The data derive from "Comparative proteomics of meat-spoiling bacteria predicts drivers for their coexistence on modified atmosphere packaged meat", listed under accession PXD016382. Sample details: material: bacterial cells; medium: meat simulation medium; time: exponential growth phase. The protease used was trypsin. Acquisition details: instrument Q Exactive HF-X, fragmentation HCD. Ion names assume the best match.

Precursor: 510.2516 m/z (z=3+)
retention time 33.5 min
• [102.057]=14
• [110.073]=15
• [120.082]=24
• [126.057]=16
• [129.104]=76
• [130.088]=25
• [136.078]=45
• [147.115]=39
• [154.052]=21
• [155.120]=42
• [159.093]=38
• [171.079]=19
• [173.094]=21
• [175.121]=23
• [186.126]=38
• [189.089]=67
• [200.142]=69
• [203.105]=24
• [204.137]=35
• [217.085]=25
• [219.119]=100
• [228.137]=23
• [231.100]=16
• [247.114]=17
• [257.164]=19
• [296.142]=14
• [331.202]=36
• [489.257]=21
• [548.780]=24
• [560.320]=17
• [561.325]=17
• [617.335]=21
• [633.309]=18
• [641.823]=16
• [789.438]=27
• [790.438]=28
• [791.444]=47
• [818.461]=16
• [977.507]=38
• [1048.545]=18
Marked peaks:
147.12,y1 +K
204.14,y2 +G
548.78,y10 2+
641.82,y11 2+ +W
247.11,b2 +M[Oxidation]V
129.10,y1-H2O
130.09,y1-NH3
186.13,y2-H2O
633.31,y11-NH3 2+
219.12,a2
102.06,E immonium
110.07,H immonium
159.09,W immonium
Top candidate: M[Oxidation]VWAEDQQHAIGK
Probability correct: 90%
Lower-ranked matches: none found
Modified residues: oxidation on M1
Formula: C66H101N19O21S
Calculated mass: 1527.7140 Da
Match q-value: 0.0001
Species: Leuconostoc gelidum
Residues whose order the peaks leave open: M1-V2, A4-I11